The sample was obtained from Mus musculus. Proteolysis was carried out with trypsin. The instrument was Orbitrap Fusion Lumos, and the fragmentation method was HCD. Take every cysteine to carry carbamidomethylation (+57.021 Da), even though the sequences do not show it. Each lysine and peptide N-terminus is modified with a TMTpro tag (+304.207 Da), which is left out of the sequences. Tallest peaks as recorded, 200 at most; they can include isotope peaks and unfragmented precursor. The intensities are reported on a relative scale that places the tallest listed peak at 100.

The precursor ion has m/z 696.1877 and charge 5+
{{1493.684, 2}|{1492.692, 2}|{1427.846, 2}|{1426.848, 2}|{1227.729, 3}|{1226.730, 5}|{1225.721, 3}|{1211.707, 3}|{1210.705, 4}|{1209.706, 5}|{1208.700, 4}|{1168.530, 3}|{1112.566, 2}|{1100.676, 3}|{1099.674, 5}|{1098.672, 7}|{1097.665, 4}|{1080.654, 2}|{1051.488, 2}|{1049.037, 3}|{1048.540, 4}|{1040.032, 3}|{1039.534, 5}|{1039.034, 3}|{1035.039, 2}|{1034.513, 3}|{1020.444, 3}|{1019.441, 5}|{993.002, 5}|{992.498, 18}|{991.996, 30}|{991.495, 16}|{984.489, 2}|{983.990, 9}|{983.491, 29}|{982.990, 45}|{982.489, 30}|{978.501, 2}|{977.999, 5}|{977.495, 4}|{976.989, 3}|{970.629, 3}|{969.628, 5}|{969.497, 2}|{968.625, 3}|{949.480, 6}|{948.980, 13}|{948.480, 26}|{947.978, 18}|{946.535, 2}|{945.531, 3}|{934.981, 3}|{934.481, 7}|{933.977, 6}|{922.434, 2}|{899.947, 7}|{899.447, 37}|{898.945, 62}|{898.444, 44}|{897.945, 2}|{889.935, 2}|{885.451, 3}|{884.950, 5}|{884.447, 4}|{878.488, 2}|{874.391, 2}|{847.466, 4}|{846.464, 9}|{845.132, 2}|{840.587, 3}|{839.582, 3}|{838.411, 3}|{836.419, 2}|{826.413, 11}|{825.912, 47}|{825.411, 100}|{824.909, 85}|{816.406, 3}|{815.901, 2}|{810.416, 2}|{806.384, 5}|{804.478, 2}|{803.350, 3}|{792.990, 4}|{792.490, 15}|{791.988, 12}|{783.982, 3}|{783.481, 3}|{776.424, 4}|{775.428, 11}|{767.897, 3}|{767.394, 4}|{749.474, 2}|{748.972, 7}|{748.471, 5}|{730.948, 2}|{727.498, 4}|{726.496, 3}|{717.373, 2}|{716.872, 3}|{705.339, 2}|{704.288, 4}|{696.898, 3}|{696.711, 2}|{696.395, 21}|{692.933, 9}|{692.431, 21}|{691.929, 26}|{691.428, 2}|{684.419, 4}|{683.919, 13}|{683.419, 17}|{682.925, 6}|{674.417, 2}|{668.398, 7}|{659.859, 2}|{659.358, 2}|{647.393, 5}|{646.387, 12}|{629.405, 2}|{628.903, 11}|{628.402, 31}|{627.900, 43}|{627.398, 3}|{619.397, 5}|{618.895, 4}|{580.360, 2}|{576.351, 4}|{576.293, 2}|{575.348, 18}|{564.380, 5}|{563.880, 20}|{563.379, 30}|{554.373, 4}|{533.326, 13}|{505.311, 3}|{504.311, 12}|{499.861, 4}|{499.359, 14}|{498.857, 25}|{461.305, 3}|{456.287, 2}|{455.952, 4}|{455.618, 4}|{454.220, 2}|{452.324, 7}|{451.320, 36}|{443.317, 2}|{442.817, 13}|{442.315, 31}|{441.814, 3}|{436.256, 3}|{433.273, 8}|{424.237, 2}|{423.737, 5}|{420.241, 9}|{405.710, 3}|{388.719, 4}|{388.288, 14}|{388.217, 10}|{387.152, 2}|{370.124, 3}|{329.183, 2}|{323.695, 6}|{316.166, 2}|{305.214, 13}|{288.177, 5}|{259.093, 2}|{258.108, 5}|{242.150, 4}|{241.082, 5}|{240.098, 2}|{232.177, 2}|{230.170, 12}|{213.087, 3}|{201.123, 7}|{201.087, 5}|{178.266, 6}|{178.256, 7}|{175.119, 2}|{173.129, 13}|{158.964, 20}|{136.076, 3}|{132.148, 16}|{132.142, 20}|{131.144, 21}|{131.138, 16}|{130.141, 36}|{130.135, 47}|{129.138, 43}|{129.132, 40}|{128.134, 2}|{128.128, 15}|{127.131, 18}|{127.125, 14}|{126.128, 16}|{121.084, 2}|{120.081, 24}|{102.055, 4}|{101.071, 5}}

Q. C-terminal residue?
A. Residue: lysine (K).

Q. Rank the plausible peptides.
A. QAAAEAVSERDTDFVSLQEELKK
Match confidence: 99%
Alternative assignments: -

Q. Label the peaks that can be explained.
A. 825.411 b13++ iso1 | 824.909 b13++ | 898.945 b14++ iso1 | 130.135 reporter | 825.912 b13++ iso2 | 982.990 b16-NH3++ | 898.444 b14++ | 627.900 y5++ | 129.138 reporter | 129.132 reporter | 899.447 b14++ iso2 | 130.141 reporter | 451.320 y1 | 442.315 y2++ | 628.402 y5++ iso1 | 991.996 b16++ iso1 | 563.379 y4++ | 982.489 b16-H2O++ | 983.491 b16-NH3++ iso1 | 691.929 y6++ | 948.480 b15++ iso1 | 498.857 y3++ | 120.081 immonium F | 692.431 y6++ iso1 | 131.144 reporter | 132.142 reporter | 563.880 y4++ iso1 | 575.348 b3 | 992.498 b16++ iso2 | 127.131 reporter | 947.978 b15++ | 683.419 y6-NH3++ | 131.138 reporter | 132.148 reporter | 991.495 b16++ | 126.128 reporter | 128.128 reporter | 792.490 y8++ iso1 | 127.125 reporter | 499.359 y3++ iso1 | 173.129 int(SL-CO) | 948.980 b15++ iso2 | 442.817 y2++ iso1 | 683.919 y6-NH3++ iso1 | 305.214 whole tag | 646.387 b4 | 791.988 y8++ | 504.311 b2 | 628.903 y5++ iso2 | 775.428 b5 | 826.413 b13++ iso3 | 846.464 b6 | 983.990 b16-NH3++ iso2 | 692.933 y6++ iso2 | 433.273 b1 | 201.123 int(SL) | 899.947 b14++ iso3 | 748.972 y7++ iso1 | 452.324 y1 iso1 | 682.925 y6-H2O++ | 949.480 b15++ iso3 | 258.108 int(QE) | 101.071 immonium Q | 748.471 y7++ | 619.397 y5-H2O++ iso1 | 564.380 y4++ iso2 | 647.393 b4 iso1 | 201.087 int(AE) | 1039.534 b17-H2O++ iso1 | 241.082 int(EE-H2O) | 993.002 b16++ iso3 | 767.394 b12++ | 242.150 int(LQ) | 576.351 b3 iso1 | 684.419 y6-NH3++ iso2 | 554.373 y4-H2O++ | 792.990 y8++ iso2 | 102.055 immonium E | 618.895 y5-H2O++ | 847.466 b6 iso1 | 499.861 y3++ iso2 | 783.481 y8-NH3++ | 716.872 b11++ | 505.311 b2 iso1 | 1039.034 b17-H2O++ | 767.897 b12++ iso1 | 783.982 y8-NH3++ iso1 | 816.406 b13-H2O++ iso1 | 945.531 b7 | 1040.032 b17-H2O++ iso2 | 717.373 b11++ iso1 | 659.358 b10++ | 946.535 b7 iso1 | 329.183 int(SLQ) | 240.098 int(QE-H2O) | 889.935 b14-NH3++ | 804.478 int(EELK) | 659.859 b10++ iso1 | 984.489 b16-NH3++ iso3 | 128.134 reporter | 815.901 b13-H2O++ | 121.084 immonium F iso1 | 387.152 int(QEE) | 443.317 y2++ iso2 | 259.093 int(EE) | 629.405 y5++ iso3 | 749.474 y7++ iso2